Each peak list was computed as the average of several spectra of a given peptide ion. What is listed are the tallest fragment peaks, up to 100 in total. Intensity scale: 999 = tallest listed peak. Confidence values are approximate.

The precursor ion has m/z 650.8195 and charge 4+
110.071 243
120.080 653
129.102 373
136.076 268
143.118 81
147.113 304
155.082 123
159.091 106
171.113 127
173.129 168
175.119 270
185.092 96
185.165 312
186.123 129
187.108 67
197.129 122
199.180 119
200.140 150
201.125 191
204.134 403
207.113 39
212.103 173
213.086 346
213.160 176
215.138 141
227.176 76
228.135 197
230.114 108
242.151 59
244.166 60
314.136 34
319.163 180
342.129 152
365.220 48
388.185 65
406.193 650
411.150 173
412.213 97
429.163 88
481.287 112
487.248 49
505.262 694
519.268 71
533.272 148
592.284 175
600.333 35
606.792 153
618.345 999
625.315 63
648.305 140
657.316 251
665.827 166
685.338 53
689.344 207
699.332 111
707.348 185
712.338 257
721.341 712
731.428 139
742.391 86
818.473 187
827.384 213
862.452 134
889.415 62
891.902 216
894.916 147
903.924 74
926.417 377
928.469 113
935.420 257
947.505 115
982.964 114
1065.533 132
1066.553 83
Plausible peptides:
1) RPNLFNWHM[Oxidation]TQPDESILVSDGK | almost certain, 99%
PTMs: oxidation on M9; Theoretical neutral mass: 2599.2489 Da; Matched intensity: 78%; Cleavages seen: 16 of 21; Protein: Outer-membrane lipoprotein carrier protein (lolA, P61316); Taxon: Escherichia coli; Residues the ladder does not order: R1-L4, F5-N6, P12-D13
Fragment ions:
  147.113 y1
  204.134 y2
  319.163 y3
  406.193 y4
  505.262 y5
  618.345 y6
  731.428 y7
  947.505 y9
  481.287 b4
  742.391 b6
  928.469 b7
  1065.533 b8
  533.272 b8++
  606.792 b9++
  657.316 b10++
  721.341 b11++
  827.384 b13++
  891.902 b14++
  935.420 b15++
  699.332 b17+++
  129.102 y1-H2O
  186.123 y2-H2O
  187.108 y2-NH3
  388.185 y4-H2O
  487.248 y5-H2O
  600.333 y6-H2O
  648.305 b10-H2O++
  712.338 b11-H2O++
  926.417 b15-H2O++
  982.964 b16-H2O++
  173.129 int SI-CO
  185.092 int PD-CO
  185.165 int LV-CO
  199.180 int IL-CO
  200.140 int NL-CO
  201.125 int SI
  212.103 int PN
  213.086 int PD
  213.160 int LV
  227.176 int IL
  228.135 int NL
  230.114 int TQ
  342.129 int PDE
  429.163 int PDES
  110.071 imm(H)
  120.080 imm(F)
  159.091 imm(W)
  1066.553 b8 isotope

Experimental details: This one is from Escherichia coli. The method of fragmentation was HCD.